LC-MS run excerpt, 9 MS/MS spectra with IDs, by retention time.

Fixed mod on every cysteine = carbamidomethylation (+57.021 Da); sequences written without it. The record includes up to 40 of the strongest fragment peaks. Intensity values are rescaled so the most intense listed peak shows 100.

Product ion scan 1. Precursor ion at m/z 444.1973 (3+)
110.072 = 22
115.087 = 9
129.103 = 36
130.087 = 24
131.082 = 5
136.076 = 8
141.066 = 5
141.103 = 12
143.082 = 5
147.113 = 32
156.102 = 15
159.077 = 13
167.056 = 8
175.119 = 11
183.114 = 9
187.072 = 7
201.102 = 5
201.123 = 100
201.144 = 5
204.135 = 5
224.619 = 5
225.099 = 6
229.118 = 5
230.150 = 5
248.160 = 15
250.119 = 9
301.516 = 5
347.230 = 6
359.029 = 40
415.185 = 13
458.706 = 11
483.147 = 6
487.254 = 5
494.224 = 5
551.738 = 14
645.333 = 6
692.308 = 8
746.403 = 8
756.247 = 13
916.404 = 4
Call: DIDASHDDDVTK [99%]
Theoretical neutral mass: 1329.5685 Da | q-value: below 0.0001 | Precursor neutral mass: 1329.570 Da
Peak labels:
ion	m/z
immonium H	110.072
y1-H2O	129.103
y1-NH3	130.087
int. AS-CO	131.082
int. AS-H2O	141.066
y1	147.113
int. AS	159.077
int. DA	187.072
a2	201.123
int. SH	225.099
b2	229.118
y2-H2O	230.150
y2	248.160
y3	347.230
b4	415.185
y8^2	458.706
int. HDDD	483.147
y9^2	494.224
y10^2	551.738
y6	692.308
y8	916.404

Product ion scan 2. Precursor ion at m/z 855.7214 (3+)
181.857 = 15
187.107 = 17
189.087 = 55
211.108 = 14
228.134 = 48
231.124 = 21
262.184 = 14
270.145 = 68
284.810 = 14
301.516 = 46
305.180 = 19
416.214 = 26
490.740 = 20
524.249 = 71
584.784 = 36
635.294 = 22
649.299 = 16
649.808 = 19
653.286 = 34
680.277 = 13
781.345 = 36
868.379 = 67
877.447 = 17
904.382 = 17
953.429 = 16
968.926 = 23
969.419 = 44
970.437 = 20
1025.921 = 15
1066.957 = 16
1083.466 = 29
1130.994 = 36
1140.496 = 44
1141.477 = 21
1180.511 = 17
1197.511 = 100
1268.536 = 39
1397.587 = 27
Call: TSVQVDKHTGDEAGGNTSQEGYER [99%]
Theoretical neutral mass: 2564.1375 Da | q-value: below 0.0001 | Precursor neutral mass: 2564.142 Da
Peak labels:
ion	m/z
int. SV	187.107
b2	189.087
int. VQ	228.134
b3-H2O	270.145
b4	416.214
y4	524.249
b11^2	584.784
b12^2	649.299
y5	653.286
y6	781.345
y7	868.379
b8-H2O	877.447
y17^2	904.382
y8	969.419
y19^2	1025.921
y20-NH3^2	1066.957
y9	1083.466
y21-NH3^2	1130.994
y10	1140.496
y22-NH3^2	1180.511
y11	1197.511
y12	1268.536
y13	1397.587

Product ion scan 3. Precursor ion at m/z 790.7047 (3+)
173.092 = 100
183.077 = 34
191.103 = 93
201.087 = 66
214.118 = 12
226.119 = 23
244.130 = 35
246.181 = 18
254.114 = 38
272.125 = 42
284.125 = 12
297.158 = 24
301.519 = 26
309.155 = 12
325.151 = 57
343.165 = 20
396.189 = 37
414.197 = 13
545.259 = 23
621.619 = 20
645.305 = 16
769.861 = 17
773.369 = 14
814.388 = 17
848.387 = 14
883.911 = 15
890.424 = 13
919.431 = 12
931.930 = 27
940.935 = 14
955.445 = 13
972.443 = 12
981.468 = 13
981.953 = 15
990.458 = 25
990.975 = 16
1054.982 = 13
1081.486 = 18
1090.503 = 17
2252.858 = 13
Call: EAAAAYADKHQAAQHTESVEATA [90%]
Theoretical neutral mass: 2369.0884 Da | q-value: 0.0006 | Precursor neutral mass: 2369.092 Da
Peak labels:
ion	m/z
a2	173.092
b2-H2O	183.077
y2	191.103
b2	201.087
int. AAA	214.118
a3	244.130
b3-H2O	254.114
b3	272.125
b4-H2O	325.151
b4	343.165
b5-H2O	396.189
b5	414.197
b15-H2O^2	773.369
b18-H2O^2	931.930
b18^2	940.935
b19-H2O^2	981.468
b19-NH3^2	981.953
b19^2	990.458
b20^2	1054.982
b21-H2O^2	1081.486
b21^2	1090.503

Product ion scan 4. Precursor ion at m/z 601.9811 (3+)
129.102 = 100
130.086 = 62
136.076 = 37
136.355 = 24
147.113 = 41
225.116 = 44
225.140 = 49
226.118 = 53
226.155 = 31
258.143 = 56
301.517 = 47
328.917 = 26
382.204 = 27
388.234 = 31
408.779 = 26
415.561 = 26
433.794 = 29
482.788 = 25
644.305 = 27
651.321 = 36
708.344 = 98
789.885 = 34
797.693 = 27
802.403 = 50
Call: KPQVVGERDEYNIEK [90%]
Theoretical neutral mass: 1802.9163 Da | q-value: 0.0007 | Precursor neutral mass: 1802.921 Da
Peak labels:
ion	m/z
y1-H2O	129.102
y1-NH3	130.086
immonium Y	136.076
y1	147.113
b2	226.155
y2-H2O	258.143
b11^2	651.321
b12^2	708.344
y13^2	789.885

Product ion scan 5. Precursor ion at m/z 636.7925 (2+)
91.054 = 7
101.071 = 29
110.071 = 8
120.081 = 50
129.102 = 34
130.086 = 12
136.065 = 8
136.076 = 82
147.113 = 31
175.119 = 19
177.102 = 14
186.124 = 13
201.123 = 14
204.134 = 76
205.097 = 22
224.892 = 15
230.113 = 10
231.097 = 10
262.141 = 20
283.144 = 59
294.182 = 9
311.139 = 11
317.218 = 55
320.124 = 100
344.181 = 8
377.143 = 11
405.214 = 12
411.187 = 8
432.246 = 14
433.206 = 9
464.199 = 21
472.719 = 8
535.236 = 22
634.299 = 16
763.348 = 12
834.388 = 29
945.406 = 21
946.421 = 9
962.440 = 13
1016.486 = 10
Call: YFQAEVASDDK [99%]
Theoretical neutral mass: 1271.5670 Da | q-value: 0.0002 | Precursor neutral mass: 1271.570 Da
Peak labels:
ion	m/z
immonium Q	101.071
immonium F	120.081
y1-H2O	129.102
y1-NH3	130.086
immonium Y	136.076
y1	147.113
y2	262.141
a2	283.144
b2	311.139
y4	464.199
y9-H2O^2	472.719
y5	535.236
y6	634.299
y7	763.348
y8	834.388
y9-NH3	945.406
y9	962.440

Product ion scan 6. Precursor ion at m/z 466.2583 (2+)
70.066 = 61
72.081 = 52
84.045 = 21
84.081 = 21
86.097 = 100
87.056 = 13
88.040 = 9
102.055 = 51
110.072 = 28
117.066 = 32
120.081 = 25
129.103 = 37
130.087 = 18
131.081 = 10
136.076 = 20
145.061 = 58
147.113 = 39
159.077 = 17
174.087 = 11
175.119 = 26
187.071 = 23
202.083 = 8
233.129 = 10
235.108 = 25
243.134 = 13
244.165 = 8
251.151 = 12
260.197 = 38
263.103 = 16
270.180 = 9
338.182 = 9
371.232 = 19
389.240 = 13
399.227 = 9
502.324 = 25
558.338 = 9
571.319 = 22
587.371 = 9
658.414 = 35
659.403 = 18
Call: SGEGVLELK [99%]
Theoretical neutral mass: 930.5022 Da | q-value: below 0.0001 | Precursor neutral mass: 930.502 Da
Peak labels:
ion	m/z
immonium V	72.081
immonium E-H2O	84.045
immonium K-NH3	84.081
immonium L/I	86.097
immonium E	102.055
a2	117.066
y1-H2O	129.103
y1-NH3	130.087
b2	145.061
y1	147.113
int. GE-CO	159.077
int. GE	187.071
int. LE	243.134
y2	260.197
int. GVL	270.180
y3-H2O	371.232
y3	389.240
int. EGVL	399.227
y4	502.324
y6	658.414

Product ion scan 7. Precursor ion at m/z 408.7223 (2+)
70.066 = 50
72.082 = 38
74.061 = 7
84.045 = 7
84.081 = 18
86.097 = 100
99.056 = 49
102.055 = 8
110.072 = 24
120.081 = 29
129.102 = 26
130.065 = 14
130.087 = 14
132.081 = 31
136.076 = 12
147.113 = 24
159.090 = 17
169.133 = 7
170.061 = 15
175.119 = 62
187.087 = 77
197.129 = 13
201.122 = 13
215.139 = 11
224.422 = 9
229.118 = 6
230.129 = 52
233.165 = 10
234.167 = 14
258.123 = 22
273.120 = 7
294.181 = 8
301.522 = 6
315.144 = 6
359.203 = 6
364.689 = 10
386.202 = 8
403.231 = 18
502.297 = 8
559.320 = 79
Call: AWGVLDR [98%]
Theoretical neutral mass: 815.4290 Da | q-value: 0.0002 | Precursor neutral mass: 815.430 Da
Peak labels:
ion	m/z
immonium V	72.082
immonium L/I	86.097
immonium W	159.090
y1	175.119
int. LD-CO	201.122
int. LD	229.118
a2	230.129
b2	258.123
y2-NH3	273.120
b3	315.144
y6-NH3^2	364.689
y3-NH3	386.202
y3	403.231
y4	502.297
y5	559.320

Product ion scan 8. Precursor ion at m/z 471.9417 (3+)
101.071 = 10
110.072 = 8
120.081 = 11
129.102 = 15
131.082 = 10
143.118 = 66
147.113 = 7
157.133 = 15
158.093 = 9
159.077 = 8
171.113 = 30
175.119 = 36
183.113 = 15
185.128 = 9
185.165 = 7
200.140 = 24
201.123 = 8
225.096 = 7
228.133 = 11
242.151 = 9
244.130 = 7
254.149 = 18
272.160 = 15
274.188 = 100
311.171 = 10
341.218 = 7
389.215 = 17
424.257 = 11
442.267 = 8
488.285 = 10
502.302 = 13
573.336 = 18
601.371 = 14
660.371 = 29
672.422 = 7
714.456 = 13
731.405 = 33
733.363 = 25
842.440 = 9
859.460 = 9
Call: AVISALQASAIDVR [99%]
Theoretical neutral mass: 1412.7987 Da | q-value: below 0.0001 | Precursor neutral mass: 1412.803 Da
Peak labels:
ion	m/z
immonium Q	101.071
int. SA-CO	131.082
a2	143.118
int. AL-CO	157.133
y1-NH3	158.093
int. SA	159.077
b2	171.113
y1	175.119
int. IS-H2O	183.113
int. AL	185.128
int. IS	201.123
int. LQ	242.151
int. ISA-H2O	254.149
int. ISA	272.160
y2	274.188
y3	389.215
b5-H2O	424.257
b5	442.267
y4	502.302
y5	573.336
y6	660.371
y7	731.405
y8-NH3	842.440
y8	859.460
Probable co-eluting peptide: NLLLVVDR, 2+, precursor 471.29. Ions: b2 228.133, b3 341.218, y4 488.285, y5 601.371, y6 714.456

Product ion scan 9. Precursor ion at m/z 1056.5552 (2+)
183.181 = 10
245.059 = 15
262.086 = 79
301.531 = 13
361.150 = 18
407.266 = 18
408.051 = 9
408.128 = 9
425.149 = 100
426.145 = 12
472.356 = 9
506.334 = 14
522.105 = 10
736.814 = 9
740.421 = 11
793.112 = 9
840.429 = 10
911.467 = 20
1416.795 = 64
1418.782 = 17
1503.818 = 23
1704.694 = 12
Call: M[Oxidation]NYLASPPLVVAYALAGSMK [90%]
Theoretical neutral mass: 2111.0795 Da | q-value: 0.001 | Precursor neutral mass: 2111.096 Da
Peak labels:
ion	m/z
b2-NH3	245.059
b2	262.086
b3-CH4SO	361.150
int. PPLV	407.266
b3-NH3	408.128
b3	425.149
int. PPLVV	506.334
y8	840.429
y9	911.467
y14	1416.795
y15	1503.818

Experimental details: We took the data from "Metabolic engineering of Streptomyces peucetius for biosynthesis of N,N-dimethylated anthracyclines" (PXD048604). The origin of the sample is Streptomyces peucetius subsp. caesius. Proteins were proteolysed with trypsin. Instrument = Q Exactive HF; fragmentation = HCD.